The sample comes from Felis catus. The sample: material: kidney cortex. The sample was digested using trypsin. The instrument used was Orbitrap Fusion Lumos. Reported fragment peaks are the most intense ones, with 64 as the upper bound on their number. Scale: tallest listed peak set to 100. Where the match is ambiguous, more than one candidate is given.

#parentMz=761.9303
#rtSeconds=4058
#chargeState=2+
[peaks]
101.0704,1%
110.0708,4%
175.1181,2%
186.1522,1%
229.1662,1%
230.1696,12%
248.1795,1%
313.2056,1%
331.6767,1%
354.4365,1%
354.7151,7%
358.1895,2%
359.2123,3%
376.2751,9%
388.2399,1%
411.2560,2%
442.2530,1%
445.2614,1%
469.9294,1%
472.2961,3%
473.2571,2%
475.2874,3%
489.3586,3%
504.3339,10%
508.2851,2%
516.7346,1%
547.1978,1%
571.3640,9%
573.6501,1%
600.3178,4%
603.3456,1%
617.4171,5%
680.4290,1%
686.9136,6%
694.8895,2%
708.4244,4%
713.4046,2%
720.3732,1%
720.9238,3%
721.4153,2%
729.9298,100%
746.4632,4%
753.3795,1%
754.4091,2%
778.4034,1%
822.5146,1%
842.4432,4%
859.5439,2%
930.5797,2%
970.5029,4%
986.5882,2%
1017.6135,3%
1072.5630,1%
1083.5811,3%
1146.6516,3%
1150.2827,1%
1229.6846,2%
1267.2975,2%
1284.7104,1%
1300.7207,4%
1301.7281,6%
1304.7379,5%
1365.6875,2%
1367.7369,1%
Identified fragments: precursor-CH4SO 2+ 729.93 | tag ion 230.17 | y1 376.28 | y3 617.42 | b4-CH4SO 600.32 | b6-CH4SO 842.44 | b7-CH4SO 970.50 | y4 746.46 | b8-CH4SO 1083.58 | y7 1017.61 | y8 1146.65 | y2 489.36 | y5 859.54 | y6 930.58 | b5-CH4SO 713.40 | Imm-Q 101.07
Proposed peptide: (+229.16)-M(+15.99)ESALEQLK(+229.16)
Probability correct: 90%
Theoretical neutral mass: 1521.8478 Da
Precursor mass error: -1.2 ppm
Cleavages seen: 8 of 8
Protein: Transaldolase (TALDO1, A0ABI7W701)
Measured neutral mass: 1521.846 Da
Stretches of unproven order: none